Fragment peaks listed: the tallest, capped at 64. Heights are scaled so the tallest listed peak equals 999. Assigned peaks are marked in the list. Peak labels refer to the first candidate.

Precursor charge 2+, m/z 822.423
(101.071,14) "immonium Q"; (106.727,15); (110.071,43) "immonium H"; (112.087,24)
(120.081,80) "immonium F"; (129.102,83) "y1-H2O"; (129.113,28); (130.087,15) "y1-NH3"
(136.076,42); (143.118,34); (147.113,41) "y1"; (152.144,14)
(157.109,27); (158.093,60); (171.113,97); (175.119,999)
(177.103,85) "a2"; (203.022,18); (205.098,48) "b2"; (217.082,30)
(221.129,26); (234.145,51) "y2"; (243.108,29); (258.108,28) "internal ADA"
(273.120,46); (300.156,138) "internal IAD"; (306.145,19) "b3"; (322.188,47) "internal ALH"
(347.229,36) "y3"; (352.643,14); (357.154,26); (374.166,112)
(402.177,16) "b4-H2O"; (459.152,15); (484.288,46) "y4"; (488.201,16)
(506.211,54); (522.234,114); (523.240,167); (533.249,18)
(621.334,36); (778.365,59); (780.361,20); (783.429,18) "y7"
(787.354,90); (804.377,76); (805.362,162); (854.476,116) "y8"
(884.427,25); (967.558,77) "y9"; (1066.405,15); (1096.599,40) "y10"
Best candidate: GFTNQEIADALHLSK - 99%
Modified residues: none; Calculated monoisotopic mass: 1642.8315 Da; Share of listed intensity explained: 29%; Bond coverage: 10 of 14; Taxon: Bacillus subtilis; Measured neutral mass: 1642.831 Da

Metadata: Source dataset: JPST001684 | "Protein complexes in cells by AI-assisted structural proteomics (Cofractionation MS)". The analysed material came from Bacillus subtilis subsp. subtilis str. 168. Conditions of this sample: strain: 168. The proteins had been digested by trypsin. The measurements were made on Q Exactive.